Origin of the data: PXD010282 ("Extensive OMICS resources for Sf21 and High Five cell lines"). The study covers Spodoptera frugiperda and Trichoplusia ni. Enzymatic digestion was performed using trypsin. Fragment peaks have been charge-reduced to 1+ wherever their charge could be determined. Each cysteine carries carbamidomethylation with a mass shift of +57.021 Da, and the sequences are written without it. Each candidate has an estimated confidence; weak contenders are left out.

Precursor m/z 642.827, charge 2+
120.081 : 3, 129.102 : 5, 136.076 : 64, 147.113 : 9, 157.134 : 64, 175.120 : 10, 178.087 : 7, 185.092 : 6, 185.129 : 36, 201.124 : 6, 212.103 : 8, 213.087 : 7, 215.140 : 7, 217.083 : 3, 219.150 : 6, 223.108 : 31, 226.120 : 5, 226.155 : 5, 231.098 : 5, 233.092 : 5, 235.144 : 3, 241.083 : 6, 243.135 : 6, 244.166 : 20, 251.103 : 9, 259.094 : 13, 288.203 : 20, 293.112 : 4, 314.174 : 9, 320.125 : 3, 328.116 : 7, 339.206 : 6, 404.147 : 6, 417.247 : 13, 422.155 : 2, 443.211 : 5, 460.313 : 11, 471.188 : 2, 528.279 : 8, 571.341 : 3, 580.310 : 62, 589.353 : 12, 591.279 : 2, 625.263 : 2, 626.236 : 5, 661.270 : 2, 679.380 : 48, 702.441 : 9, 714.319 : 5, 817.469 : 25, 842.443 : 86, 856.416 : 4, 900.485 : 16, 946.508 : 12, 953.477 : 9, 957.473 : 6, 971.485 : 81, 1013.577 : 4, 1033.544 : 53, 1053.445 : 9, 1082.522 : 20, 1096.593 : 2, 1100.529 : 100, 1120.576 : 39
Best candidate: ALEEYVYELR (confidence 99%)
PTMs: none; Molecular formula: C59H89N13O19; Explained intensity: 64%; Cleavages seen: 8 of 9; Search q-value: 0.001; Precursor neutral mass: 1283.639 Da; Peptide ends: one end was not made by the enzyme; Stretches of unproven order: A1-L2
Fragment annotation: y8 at 1100.53; y6 at 842.44; y7 at 971.49; a2 at 157.13; imm(Y) at 136.08; y4 at 580.31; y5 at 679.38; b2 at 185.13; y2 at 288.20; y8-H2O at 1082.52; internal EE at 259.09; y3 at 417.25; y1 at 175.12; y7-H2O at 953.48; b3 at 314.17; internal LE-CO at 215.14; internal LE at 243.14; internal EEY-H2O at 404.15; internal EE-H2O at 241.08; b4 at 443.21; internal EE-CO at 231.10; internal EY at 293.11; internal EEY at 422.16